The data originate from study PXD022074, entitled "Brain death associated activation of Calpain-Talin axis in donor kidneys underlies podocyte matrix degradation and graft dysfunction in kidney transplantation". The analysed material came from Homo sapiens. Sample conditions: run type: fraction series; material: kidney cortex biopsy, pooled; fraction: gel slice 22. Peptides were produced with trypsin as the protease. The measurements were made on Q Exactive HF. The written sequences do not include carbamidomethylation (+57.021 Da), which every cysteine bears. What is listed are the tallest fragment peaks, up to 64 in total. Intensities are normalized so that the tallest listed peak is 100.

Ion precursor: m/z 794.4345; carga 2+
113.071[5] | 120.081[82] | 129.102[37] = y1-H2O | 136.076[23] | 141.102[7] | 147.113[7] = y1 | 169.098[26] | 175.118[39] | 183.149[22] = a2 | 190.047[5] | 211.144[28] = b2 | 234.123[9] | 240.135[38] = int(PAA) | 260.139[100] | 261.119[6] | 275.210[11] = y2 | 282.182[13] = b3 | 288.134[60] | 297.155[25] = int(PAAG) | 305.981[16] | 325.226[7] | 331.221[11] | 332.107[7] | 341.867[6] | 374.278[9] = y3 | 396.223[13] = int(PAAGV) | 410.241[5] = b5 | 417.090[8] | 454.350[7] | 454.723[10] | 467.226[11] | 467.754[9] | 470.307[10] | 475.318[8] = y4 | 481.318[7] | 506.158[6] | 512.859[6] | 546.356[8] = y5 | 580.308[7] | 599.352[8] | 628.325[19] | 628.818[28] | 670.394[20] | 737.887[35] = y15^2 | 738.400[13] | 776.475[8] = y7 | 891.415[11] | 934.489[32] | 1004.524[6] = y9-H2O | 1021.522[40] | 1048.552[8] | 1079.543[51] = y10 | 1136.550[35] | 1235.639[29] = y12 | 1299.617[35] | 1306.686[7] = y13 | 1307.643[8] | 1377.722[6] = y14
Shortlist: {"LPAAGVGDMVMATVKK": "99%"}
Mods: none | Calculated monoisotopic mass: 1586.8524 Da | Intensity explained: 33% | Bond coverage: 12 of 15 | Taxon: Homo sapiens